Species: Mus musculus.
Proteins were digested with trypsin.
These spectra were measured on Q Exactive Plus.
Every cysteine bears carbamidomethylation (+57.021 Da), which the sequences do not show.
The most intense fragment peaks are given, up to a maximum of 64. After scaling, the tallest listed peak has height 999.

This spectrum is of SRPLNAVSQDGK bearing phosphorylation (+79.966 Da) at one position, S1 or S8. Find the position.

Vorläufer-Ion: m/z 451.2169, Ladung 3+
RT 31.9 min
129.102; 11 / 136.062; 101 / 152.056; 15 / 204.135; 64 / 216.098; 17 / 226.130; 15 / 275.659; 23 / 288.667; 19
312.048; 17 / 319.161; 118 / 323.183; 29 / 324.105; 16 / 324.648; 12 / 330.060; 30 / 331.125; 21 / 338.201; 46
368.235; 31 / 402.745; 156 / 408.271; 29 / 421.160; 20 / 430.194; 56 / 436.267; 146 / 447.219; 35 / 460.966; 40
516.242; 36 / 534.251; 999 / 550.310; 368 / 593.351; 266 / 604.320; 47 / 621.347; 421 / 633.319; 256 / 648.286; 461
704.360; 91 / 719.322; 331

S[Phospho]RPLNAVSQDGK, with S1 as the site. y6 at 633.319, b5 at 648.286 and b6 at 719.322 can be explained by S1 but not by S8.

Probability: 99%
Fragment ions:
y2: 204.135
y3: 319.161
y4: 447.219
y6: 633.319
y7: 704.360
b2: 324.105
b3: 421.160
b5: 648.286
b5++: 324.648
b6: 719.322
y1-H2O: 129.102
y4-NH3: 430.194
b2-H3PO4: 226.130
b3-H3PO4: 323.183
b4-H3PO4: 436.267
b5-H3PO4: 550.310
b5-H3PO4++: 275.659
b6-H3PO4: 621.347
internal SQ: 216.098
internal SQD: 331.125